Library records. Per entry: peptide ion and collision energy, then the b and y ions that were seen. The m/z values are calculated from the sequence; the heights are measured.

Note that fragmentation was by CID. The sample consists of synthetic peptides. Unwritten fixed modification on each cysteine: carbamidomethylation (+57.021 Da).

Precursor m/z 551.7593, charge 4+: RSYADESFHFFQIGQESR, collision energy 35
175.119	2	y1
196.100	1	y3^2+
204.106	1	b3^2+
244.140	2	b2
260.130	3	y4^2+
262.151	6	y2
288.640	7	y5^2+
297.138	1	b5^2+
345.182	8	y6^2+
361.659	4	b6^2+
365.161	1	b9^3+
391.194	13	y3
405.175	4	b7^2+
407.204	2	b3
409.212	4	y7^2+
414.184	3	b10^3+
463.207	13	b11^3+
465.898	10	y11^3+
478.241	5	b4
494.909	14	y12^3+
505.893	24	b12^3+
519.252	31	y4
537.923	13	y13^3+
543.588	30	b13^3+
547.239	1	b9^2+
556.280	1	y9^2+
562.595	16	b14^3+
576.266	38	y14^3+
576.274	38	y5
605.281	4	b15^3+
624.810	3	y10^2+
648.295	11	b16^3+
654.299	4	y16^3+
677.306	5	b17^3+
683.310	3	y17^3+
689.358	19	y6
694.307	16	b11^2+
698.344	12	y11^2+
722.310	6	b6
758.336	100	b12^2+
806.381	3	y13^2+
809.342	1	b7
814.878	28	b13^2+
817.416	1	y7
843.389	8	b14^2+
899.413	1	y15^2+
907.418	2	b15^2+
956.411	2	b8
964.485	1	y8
980.945	1	y16^2+
1015.456	1	b17^2+
1024.461	1	y17^2+
1093.470	1	b9
1111.553	1	y9

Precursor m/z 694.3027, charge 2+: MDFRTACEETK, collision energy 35
247.075	1	b2
248.160	4	y2
369.160	1	y6^2+
377.203	1	y3
394.143	1	b3
441.683	1	b7^2+
497.735	1	y8^2+
506.205	1	b8^2+
506.246	1	y4
550.244	1	b4
571.269	100	y9^2+
621.250	3	b10^2+
628.782	1	y10^2+
651.292	1	b5
666.276	4	y5
722.329	2	b6
737.313	1	y6
838.361	2	y7
882.360	1	b7
994.462	1	y8
1011.402	3	b8
1140.445	10	b9
1141.531	5	y9
1241.493	4	b10
1256.558	1	y10

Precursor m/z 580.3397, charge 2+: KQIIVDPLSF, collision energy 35
166.086	8	y1
253.118	55	y2
257.161	5	b2
349.216	1	b6^2+
366.202	5	y3
370.245	19	b3
397.742	7	b7^2+
454.284	14	b8^2+
463.255	60	y4
483.329	46	b4
497.800	76	b9^2+
578.282	1	y5
582.397	1	b5
677.350	23	y6
697.424	69	b6
790.435	17	y7
794.477	5	b7
903.519	4	y8
907.561	100	b8
994.593	48	b9
1031.577	1	y9

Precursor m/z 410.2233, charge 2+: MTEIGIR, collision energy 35
175.119	5	y1
229.658	1	y4^2+
233.095	37	b2
288.203	4	y2
294.179	1	y5^2+
345.224	39	y3
362.138	15	b3
458.309	27	y4
475.222	14	b4
532.244	2	b5
587.351	100	y5
645.328	3	b6
688.399	48	y6

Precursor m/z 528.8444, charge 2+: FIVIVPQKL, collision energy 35
243.158	2	y4^2+
260.197	6	y2
261.160	46	b2
349.234	1	y6^2+
360.228	26	b3
388.255	1	y3
455.310	3	y8^2+
463.297	40	b8^2+
473.312	34	b4
485.308	64	y4
572.381	34	b5
584.377	32	y5
669.433	1	b6
697.461	38	y6
796.529	100	y7
797.492	40	b7
909.613	1	y8
925.587	4	b8

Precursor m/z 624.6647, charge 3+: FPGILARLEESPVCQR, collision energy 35
175.119	1	y1
232.108	1	y3^2+
245.128	3	b2
281.642	1	y4^2+
302.150	3	b3
303.178	1	y2
330.168	8	y5^2+
373.684	2	y6^2+
378.232	1	b7^2+
415.234	7	b4
434.774	1	b8^2+
438.206	1	y7^2+
463.208	4	y3
499.295	4	b9^2+
502.727	1	y8^2+
528.318	5	b5
559.269	5	y9^2+
562.277	6	y4
563.816	8	b10^2+
599.355	4	b6
607.332	16	b11^2+
637.320	4	y10^2+
655.859	2	b12^2+
659.329	13	y5
672.838	25	y11^2+
705.393	3	b13^2+
729.380	68	y12^2+
746.361	7	y6
755.456	2	b7
785.922	11	y13^2+
814.433	100	y14^2+
849.438	2	b15^2+
862.959	22	y15^2+
868.540	1	b8
875.404	5	y7
997.583	1	b9
1004.447	1	y8
1117.531	1	y9
1126.625	1	b10
1213.658	1	b11
1310.710	1	b12
1344.669	1	y11
1409.779	1	b13

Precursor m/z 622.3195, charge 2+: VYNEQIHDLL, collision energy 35
245.186	4	y2
263.139	13	b2
360.213	1	y3
377.182	3	b3
434.232	1	y7^2+
491.254	15	y8^2+
497.272	26	y4
500.230	29	b8^2+
506.225	14	b4
556.772	100	b9^2+
572.785	9	y9^2+
610.356	18	y5
634.283	4	b5
738.414	11	y6
747.367	13	b6
867.457	12	y7
884.426	20	b7
981.500	49	y8
999.453	12	b8
1112.537	16	b9
1144.563	2	y9

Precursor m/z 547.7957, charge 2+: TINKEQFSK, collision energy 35
215.139	14	b2
229.142	1	b4^2+
234.145	6	y2
329.182	4	b3
357.693	2	b6^2+
381.213	9	y3
383.708	5	y6^2+
431.227	2	b7^2+
440.730	100	y7^2+
457.277	4	b4
474.743	12	b8^2+
497.272	21	y8^2+
509.272	26	y4
586.320	14	b5
638.314	31	y5
714.378	8	b6
766.409	19	y6
861.446	8	b7
880.452	77	y7
948.479	8	b8
993.536	1	y8